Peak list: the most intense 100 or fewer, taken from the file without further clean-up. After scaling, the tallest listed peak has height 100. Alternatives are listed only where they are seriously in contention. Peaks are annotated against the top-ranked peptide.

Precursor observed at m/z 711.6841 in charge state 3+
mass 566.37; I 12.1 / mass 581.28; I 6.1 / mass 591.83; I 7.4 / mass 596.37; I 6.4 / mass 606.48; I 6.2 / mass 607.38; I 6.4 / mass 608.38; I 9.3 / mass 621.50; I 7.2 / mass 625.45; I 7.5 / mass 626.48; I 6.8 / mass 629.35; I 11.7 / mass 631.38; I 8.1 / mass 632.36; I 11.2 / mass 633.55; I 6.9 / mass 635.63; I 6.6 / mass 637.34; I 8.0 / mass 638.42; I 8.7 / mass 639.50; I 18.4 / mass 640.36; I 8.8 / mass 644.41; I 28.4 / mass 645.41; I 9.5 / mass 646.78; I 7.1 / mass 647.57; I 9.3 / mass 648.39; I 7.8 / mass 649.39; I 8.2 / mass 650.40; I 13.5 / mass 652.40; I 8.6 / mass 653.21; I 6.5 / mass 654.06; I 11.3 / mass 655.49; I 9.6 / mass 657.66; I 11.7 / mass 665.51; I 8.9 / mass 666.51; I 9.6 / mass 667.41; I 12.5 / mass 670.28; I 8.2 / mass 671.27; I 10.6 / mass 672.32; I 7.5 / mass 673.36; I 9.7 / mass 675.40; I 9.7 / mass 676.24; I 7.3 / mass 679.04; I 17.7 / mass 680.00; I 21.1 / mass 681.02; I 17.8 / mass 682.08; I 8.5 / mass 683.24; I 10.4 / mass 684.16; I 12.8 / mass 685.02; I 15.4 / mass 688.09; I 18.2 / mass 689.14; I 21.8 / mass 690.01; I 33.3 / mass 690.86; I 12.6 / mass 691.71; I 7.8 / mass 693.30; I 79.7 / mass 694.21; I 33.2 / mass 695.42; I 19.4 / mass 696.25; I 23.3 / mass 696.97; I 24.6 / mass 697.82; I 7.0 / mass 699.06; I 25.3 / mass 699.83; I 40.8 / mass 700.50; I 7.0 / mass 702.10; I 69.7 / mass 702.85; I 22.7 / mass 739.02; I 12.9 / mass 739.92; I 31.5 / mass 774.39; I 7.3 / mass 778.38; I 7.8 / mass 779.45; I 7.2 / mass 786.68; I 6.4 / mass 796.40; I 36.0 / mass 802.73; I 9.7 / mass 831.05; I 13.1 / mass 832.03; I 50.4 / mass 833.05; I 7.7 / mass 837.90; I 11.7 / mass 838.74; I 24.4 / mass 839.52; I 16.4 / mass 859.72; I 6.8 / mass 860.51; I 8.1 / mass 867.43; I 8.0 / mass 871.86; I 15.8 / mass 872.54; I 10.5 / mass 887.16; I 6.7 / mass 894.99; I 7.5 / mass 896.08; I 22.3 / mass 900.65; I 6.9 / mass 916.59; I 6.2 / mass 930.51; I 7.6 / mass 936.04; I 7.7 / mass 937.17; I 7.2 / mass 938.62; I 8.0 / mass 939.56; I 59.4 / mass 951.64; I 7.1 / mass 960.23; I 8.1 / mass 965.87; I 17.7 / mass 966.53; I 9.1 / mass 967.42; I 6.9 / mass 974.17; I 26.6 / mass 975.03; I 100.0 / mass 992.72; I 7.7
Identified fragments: 566.37 y10^2+; 655.49 b7; 739.92 y13^2+; 796.40 y14^2+; 832.03 y15^2+; 896.08 y16^2+; 939.56 y17^2+; 975.03 y18^2+
Top candidate: ALASQALSIFGDHQDVM(+31.99)AAR (80%)

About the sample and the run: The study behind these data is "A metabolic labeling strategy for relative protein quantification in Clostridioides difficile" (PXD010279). Origin (species): Clostridioides difficile 630. The protease used was trypsin. MS2 spectra: CID, acquired on LTQ Orbitrap Velos. Low-resolution MS/MS; allow 0.5 m/z on fragment masses.